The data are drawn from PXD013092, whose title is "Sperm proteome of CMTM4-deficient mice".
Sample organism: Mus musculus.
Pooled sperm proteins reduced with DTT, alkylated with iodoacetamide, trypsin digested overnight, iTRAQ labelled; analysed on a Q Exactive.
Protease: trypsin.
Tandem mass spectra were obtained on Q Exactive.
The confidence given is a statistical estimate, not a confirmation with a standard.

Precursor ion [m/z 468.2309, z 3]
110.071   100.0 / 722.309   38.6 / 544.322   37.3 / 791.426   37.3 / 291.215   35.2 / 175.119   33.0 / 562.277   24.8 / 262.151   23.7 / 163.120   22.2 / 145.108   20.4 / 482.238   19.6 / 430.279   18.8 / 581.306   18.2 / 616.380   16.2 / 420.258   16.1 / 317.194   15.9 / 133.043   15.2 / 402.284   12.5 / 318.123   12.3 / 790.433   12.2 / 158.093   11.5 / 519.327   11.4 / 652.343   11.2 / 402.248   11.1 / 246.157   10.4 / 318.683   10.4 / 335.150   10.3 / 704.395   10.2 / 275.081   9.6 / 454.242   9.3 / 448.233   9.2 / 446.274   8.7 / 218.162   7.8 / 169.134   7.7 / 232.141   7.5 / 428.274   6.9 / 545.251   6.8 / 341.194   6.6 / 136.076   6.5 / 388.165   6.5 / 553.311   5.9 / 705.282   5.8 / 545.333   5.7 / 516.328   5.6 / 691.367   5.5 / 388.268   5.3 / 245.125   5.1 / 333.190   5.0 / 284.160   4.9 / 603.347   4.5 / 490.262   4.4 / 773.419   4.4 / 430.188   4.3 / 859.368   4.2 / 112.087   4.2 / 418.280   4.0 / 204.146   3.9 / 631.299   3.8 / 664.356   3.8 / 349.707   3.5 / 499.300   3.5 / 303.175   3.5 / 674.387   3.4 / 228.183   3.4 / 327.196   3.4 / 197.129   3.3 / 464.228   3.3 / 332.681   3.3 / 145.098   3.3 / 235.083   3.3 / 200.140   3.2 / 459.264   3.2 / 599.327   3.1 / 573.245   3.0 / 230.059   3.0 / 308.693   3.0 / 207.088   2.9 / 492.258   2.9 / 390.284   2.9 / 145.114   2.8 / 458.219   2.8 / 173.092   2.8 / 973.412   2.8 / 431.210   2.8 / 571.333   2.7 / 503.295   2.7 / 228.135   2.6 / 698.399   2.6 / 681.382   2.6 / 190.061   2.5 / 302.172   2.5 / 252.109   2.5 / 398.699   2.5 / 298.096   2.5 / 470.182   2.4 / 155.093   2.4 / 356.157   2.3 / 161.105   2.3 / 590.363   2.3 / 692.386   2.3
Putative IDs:
  (itraq4)-TALNHC(cam)NLC(cam)R (confidence 99%)
Elemental formula: C53[13C]3H95N20[15N]O17S2; Theoretical neutral mass: 1401.6727 Da; Error: -1.3 ppm; Backbone bonds with an ion: 9 of 9; Measured neutral mass: 1401.671 Da
Labelled peaks: 175.119 y1 | 335.150 y2 | 448.233 y3 | 562.277 y4 | 722.309 y5 | 859.368 y6 | 430.188 y6++ | 973.412 y7 | 246.157 b1 | 317.194 b2 | 430.279 b3 | 544.322 b4 | 681.382 b5 | 341.194 b5++ | 158.093 y1-NH3 | 318.123 y2-NH3 | 431.210 y3-NH3 | 545.251 y4-NH3 | 705.282 y5-NH3 | 664.356 b5-NH3 | 332.681 b5-NH3++ | 218.162 a1 | 402.284 a3 | 516.328 a4 | 200.140 LN-CO internal | 228.135 LN internal | 252.109 NH internal | 275.081 C(cam)N internal | 298.096 HC(cam) internal | 388.165 C(cam)NL internal | 110.071 H immonium | 112.087 R-NH3 immonium | 133.043 C(cam) immonium | 145.108 cleaved tag